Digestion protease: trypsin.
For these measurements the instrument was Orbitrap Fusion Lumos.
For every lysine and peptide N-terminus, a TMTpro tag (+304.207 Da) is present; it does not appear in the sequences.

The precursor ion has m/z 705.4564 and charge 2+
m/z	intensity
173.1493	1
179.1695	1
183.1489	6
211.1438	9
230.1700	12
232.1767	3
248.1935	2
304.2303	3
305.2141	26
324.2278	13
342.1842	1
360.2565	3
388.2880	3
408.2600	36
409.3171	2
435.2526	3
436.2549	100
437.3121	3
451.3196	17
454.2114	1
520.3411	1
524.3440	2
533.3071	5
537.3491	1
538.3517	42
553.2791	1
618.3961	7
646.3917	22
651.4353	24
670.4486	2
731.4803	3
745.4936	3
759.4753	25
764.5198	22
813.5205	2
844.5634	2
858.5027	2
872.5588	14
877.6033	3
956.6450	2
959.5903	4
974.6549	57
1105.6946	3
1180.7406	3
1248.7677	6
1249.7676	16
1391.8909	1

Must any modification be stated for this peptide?
No modification to report.

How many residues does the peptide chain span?
Its length is 7 residues.

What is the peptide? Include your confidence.
MPILISK
ID confidence: secure

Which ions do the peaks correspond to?
y(1) +K: 451.3196
y(2) +S: 538.3517
y(3) +I: 651.4353
y(4) +L: 764.5198
y(5) +I: 877.6033
y(6) +P: 974.6549
b(1) +M: 436.2549
b(2) +P: 533.3071
b(3) +I: 646.3917
b(4) +L: 759.4753
b(5) +I: 872.5588
b(6) +S: 959.5903
y(2)-H2O: 520.3411
y(6)-H2O: 956.6450
a(1): 408.2600
a(3): 618.3961
a(4): 731.4803
a(5): 844.5634
internal-PI-CO: 183.1489
internal-PI: 211.1438
internal-PIL: 324.2278
internal-PILI: 437.3121
internal-PILIS: 524.3440
intact tag: 305.2141

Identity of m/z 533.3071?
The peak at m/z 533.3071 belongs to b(2), i.e. the first 2 residues (MP), charge 1+.

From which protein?
Beta-2-syntrophin (Sntb2, Q61235), residues 118 to 124 (other genes whose proteins hold it: 2).